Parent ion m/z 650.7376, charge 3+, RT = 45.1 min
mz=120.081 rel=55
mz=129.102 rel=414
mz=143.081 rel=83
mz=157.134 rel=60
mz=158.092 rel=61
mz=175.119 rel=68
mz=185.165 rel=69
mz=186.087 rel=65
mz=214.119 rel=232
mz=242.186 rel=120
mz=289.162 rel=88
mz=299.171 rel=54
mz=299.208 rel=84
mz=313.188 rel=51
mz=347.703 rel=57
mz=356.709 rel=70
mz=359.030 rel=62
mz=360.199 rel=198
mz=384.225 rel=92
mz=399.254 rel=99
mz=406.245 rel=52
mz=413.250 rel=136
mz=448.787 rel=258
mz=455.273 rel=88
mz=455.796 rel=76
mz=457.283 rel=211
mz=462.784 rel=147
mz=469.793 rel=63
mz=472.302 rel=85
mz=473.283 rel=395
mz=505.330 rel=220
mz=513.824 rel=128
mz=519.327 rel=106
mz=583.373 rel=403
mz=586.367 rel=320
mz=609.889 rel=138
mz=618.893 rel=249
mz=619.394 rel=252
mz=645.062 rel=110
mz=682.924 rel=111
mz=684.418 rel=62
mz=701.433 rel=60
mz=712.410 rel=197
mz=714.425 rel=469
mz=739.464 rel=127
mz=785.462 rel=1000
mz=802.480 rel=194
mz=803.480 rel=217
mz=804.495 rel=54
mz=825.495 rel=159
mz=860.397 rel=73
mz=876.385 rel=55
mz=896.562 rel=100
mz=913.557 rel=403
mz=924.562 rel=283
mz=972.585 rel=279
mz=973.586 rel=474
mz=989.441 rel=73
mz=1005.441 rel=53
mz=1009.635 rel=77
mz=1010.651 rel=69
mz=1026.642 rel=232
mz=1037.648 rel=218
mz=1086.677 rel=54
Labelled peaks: 158.092 y1-17; 175.119 y1; 186.087 NA internal; 242.186 LK internal; 289.162 y3; 299.171 LNA internal; 313.188 AQI internal; 347.703 b6-18(2+); 356.709 b6(2+); 360.199 y4; 413.250 b7(2+); 455.273 b4; 457.283 y9(2+); 462.784 b8(2+); 473.283 y5; 513.824 y10(2+); 519.327 b9(2+); 583.373 b5; 586.367 y6; 609.889 b11-18(2+); 618.893 b11(2+); 619.394 b11(2+) isotope; 645.062 precursor-17(3+); 682.924 b12(2+); 684.418 y13(2+); 712.410 b6; 714.425 y7; 739.464 b13(2+); 785.462 y8; 825.495 b7; 896.562 a8; 913.557 y9; 924.562 b8; 1026.642 y10; 1037.648 b9
Best hit: RLNAKEIVLKAQILAGGR (prob. 0.99)
Modifications: none
Elemental formula: C86H156N28O23
Share of listed intensity explained: 65%
Source protein: Succinate--CoA ligase [GDP-forming] subunit beta, mitochondrial (SUCLG2, Q96I99)
Location: 74-91
Species: Homo sapiens
Precursor neutral mass: 1949.191 Da
Order taken from the database: R1-A4
Probably co-isolated: AAAIGITQVVISR (2+, m/z 649.89): 143.081 b2; 214.119 b3; 384.225 b5; 701.433 y6; 802.480 y7; 972.585 y9

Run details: The sample material stems from Homo sapiens. Digest: trypsin. Fragmentation: HCD.